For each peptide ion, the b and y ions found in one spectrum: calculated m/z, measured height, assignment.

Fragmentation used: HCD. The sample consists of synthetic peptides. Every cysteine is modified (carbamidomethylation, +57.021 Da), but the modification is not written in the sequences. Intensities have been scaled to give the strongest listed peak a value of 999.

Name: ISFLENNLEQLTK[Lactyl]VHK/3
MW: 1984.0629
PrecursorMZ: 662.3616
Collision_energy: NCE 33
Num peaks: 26
147.113 188 y1
201.123 575 b2
284.172 698 y2
348.192 326 b3
383.240 332 y3
399.248 23 y6++
527.798 33 y8++
583.356 378 y4
641.362 103 y10++
684.404 717 y5
698.383 159 y11++
704.361 44 b6
762.904 225 y12++
797.488 611 y6
801.922 53 b13++
818.404 120 b7
819.446 123 y13++
892.981 76 y14++
925.547 569 y7
936.497 139 y15++
1054.589 999 y8
1167.673 321 y9
1188.589 26 b10
1281.716 202 y10
1395.759 201 y11
1524.802 141 y12

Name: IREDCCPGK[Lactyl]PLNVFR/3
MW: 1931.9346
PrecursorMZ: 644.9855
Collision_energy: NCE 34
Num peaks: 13
175.119 98 y1
322.187 28 y2
373.221 62 y6++
421.256 23 y3
473.279 13 y7++
514.262 78 b4
535.299 96 y4
550.317 17 y9++
648.383 77 y5
745.436 999 y6
945.552 15 y7
1002.573 44 y8
1099.626 81 y9

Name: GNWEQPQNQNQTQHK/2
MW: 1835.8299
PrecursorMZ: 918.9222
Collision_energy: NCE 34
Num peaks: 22
147.113 33 y1
172.072 45 b2
284.172 123 y2
358.151 250 b3
412.230 31 y3
487.194 158 b4
513.278 116 y4
563.273 10 y9++
611.800 125 y10++
615.252 30 b5
641.337 49 y5
712.305 8 b6
755.379 121 y6
833.390 9 y13++
883.438 65 y7
997.481 154 y8
1125.540 42 y9
1222.592 999 y10
1324.567 35 b11
1350.651 26 y11
1425.614 29 b12
1479.693 35 y12

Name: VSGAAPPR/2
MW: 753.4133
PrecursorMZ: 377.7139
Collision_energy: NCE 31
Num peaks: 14
175.119 999 y1
187.108 163 b2
220.634 8 y4++
244.129 140 b3
256.153 24 y5++
272.172 184 y2
315.166 45 b4
328.180 17 y7++
369.224 378 y3
386.203 68 b5
440.262 190 y4
511.299 63 y5
568.320 465 y6
655.352 404 y7

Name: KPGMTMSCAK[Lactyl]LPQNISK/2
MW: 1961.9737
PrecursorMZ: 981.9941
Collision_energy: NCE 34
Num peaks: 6
147.113 244 y1
226.155 58 b2
234.145 195 y2
461.272 304 y4
799.467 999 y7
999.583 117 y8

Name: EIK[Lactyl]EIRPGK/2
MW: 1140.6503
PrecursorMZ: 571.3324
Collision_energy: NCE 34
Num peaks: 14
147.113 458 y1
204.134 64 y2
243.134 73 b2
301.187 390 y3
443.250 95 b3
450.269 678 y7++
457.288 479 y4
506.811 76 y8++
570.372 618 y5
572.293 45 b4
699.415 999 y6
841.478 107 b6
899.531 978 y7
995.552 36 b8